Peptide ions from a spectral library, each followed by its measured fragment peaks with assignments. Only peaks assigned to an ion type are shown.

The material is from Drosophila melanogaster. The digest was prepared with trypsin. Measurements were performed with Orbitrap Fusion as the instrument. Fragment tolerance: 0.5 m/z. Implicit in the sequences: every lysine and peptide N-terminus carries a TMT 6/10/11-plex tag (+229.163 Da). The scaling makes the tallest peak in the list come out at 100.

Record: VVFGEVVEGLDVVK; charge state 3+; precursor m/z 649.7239
m/z: 376.17 Int.: 89 y(1) / m/z: 475.53 Int.: 100 y(2)
m/z: 544.72 Int.: 9 y(8)++ / m/z: 573.29 Int.: 15 b(9)++
m/z: 574.24 Int.: 15 y(3) / m/z: 575.10 Int.: 5 y(3) isotope
m/z: 629.75 Int.: 47 b(10)++ / m/z: 689.48 Int.: 21 y(4)
m/z: 737.13 Int.: 69 b(12)++ / m/z: 786.41 Int.: 45 b(13)++
m/z: 841.66 Int.: 2 y(6)-H2O / m/z: 859.66 Int.: 12 y(6)
m/z: 959.72 Int.: 15 b(7)
Confidence in the match: 99%